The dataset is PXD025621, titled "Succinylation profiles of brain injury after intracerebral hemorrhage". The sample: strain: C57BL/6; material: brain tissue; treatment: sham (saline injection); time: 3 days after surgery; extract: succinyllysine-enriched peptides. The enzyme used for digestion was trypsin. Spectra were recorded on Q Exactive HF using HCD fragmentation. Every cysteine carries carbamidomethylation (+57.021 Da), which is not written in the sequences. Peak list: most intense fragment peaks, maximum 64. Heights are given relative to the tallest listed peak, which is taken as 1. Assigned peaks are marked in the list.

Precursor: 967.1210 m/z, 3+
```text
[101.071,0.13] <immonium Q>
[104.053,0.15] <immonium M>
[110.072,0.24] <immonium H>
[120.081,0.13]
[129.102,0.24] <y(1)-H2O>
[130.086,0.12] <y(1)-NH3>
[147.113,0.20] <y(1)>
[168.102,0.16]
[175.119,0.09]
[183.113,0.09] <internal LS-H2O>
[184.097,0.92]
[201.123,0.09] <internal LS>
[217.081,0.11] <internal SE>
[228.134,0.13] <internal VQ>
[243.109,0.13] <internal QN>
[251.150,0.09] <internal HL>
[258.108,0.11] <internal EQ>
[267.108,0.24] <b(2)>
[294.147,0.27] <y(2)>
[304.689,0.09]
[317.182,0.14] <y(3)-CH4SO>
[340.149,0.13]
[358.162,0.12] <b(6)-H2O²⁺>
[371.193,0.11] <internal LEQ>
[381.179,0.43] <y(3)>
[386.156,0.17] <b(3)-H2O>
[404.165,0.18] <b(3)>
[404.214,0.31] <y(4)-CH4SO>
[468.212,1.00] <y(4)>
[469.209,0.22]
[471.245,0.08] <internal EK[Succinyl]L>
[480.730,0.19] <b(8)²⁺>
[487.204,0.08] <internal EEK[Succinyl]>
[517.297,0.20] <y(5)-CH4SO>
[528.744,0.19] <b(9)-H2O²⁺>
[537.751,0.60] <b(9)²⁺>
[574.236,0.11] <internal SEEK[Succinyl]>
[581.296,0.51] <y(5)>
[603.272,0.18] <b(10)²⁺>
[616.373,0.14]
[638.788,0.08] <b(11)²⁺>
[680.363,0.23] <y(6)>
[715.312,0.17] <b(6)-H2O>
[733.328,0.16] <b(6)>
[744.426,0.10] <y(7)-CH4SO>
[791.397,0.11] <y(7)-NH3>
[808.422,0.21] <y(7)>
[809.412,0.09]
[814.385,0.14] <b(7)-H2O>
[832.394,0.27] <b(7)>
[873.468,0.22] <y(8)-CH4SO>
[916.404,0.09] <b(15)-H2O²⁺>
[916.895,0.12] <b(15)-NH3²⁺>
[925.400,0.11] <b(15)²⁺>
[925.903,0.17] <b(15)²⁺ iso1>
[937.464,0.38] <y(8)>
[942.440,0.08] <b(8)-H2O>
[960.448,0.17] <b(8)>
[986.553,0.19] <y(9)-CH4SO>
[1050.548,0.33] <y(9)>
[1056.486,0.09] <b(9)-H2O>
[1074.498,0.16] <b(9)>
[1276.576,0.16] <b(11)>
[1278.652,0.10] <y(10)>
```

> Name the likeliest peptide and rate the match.
EHHLSEVQNMASEEK[Succinyl]LEQVLSSM[Oxidation]K
Estimated confidence: very high, 99%
Competing matches: none close

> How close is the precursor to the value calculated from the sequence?
The calculated m/z equals 967.1198; accordingly, the error equals +1.3 ppm.

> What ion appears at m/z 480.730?
Peak m/z 480.730 -> b(8)²⁺: the first 8 residues (EHHLSEVQ), charge 2+.